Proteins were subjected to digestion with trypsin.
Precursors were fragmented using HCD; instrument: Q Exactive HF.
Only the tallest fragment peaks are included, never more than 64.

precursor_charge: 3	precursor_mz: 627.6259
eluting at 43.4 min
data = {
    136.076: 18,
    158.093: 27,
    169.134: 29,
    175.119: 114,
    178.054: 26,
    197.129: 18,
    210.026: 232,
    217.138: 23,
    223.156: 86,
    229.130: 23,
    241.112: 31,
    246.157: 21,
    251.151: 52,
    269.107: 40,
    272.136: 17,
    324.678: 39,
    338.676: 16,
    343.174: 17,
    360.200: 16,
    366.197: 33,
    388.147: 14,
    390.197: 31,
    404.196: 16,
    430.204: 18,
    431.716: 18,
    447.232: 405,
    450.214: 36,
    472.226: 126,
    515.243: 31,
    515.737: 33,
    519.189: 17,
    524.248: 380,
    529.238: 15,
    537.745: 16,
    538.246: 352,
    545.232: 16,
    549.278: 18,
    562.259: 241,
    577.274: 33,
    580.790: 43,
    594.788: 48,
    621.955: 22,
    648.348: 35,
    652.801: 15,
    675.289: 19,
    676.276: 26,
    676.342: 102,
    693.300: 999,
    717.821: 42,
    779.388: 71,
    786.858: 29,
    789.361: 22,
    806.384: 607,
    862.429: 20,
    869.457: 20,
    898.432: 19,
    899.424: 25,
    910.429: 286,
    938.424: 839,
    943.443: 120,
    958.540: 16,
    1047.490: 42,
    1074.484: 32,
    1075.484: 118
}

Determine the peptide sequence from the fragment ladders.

Precursor m/z = 627.6259, charge = 3+, neutral mass = 1879.856 Da.

For the y series, read from the C-terminus and start from water plus a proton (19.018):
y1 175.119: +156.101 = R
y2 246.157: +71.038 = A
y3 360.200: +114.043 = N
y4 447.232: +87.032 = S
y5 562.259: +115.027 = D
y6 693.300: +131.041 = M
y7 806.384: +113.084 = L/I
y8 943.443: +137.059 = H
y9 1074.484: +131.041 = M
Delta (MH+ - last y): 806.38 = a gap, not read here

b series (read from the N-terminus; start 1.007, a proton):
b? 577.274: +576.267 = a gap, not read here
b? 676.342: +99.068 = V
b? 938.424: +262.082 = a gap (could be D + F, or D + M(+15.99), or M + M, in either order)
b? 1075.484: +137.060 = H

Joining the ladders at b 676.342 and y 1074.484: 131.04 = M

These steps get as far as [576.267]VMMHLMDSNAR, leaving the gaps open. I and L are not distinguished.

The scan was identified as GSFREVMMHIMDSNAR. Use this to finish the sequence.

GSFRE weighs 576.266, for the gap of 576.267.
Total: 1879.849 Da calculated, 1879.856 Da from the precursor.

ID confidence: 0.99
Assignments: 158.09 y_1-17; 175.12 y_1; 223.16 int. HI-28; 229.13 y_2-17; 241.11 int. MH-28; 246.16 y_2; 251.15 int. HI; 269.11 int. MH; 338.68 b_6(2+); 343.17 y_3-17; 360.20 y_3; 388.15 int. DSNA; 404.20 b_7(2+); 430.20 y_4-17; 447.23 y_4; 472.23 y_8(2+); 529.24 b_9-18(2+); 537.75 y_9(2+); 538.25 b_9(2+); 545.23 y_5-17; 549.28 a_5; 562.26 y_5; 577.27 b_5; 594.79 b_10(2+); 621.96 precursor-17(3+); 648.35 a_6; 652.80 y_11(2+); 675.29 y_6-18; 676.28 y_6-17; 676.34 b_6; 693.30 y_6; 717.82 b_12(2+); 786.86 y_13-17(2+); 806.38 y_7; 910.43 a_8; 938.42 b_8; 943.44 y_8; 1047.49 a_9; 1074.48 y_9; 1075.48 b_9